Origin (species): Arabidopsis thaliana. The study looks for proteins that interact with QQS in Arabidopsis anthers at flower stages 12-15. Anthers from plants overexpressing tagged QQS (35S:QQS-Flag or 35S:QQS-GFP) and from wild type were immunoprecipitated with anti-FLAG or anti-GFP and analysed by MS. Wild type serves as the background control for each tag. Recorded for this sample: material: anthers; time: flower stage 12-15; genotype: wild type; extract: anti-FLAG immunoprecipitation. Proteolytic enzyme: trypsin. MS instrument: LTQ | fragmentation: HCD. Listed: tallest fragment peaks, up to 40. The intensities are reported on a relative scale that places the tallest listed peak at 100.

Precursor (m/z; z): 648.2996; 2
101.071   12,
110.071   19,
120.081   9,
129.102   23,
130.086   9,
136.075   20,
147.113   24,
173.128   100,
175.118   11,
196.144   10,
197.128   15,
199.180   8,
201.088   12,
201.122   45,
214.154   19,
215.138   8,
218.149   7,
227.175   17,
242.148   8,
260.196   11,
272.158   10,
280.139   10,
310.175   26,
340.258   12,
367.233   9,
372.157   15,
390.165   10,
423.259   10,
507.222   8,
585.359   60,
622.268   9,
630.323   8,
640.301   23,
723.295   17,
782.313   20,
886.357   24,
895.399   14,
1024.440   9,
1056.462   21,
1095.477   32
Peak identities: 129.102 y1-H2O, 130.086 y1-NH3, 147.113 y1, 173.128 a2, 201.122 b2, 260.196 y2, 272.158 b3, 782.313 y6, 895.399 y7, 1024.440 y8, 1095.477 y9
Rank 1: TVAEIC[Carbamidomethyl]C[Carbamidomethyl]DSLK, very high, 99%
Mods: carbamidomethylation on C6 and carbamidomethylation on C7; Molecular formula: C52H90N14O20S2; Share of listed intensity explained: 40%; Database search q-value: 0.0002; Order taken from the database: T1-V2, C6-S9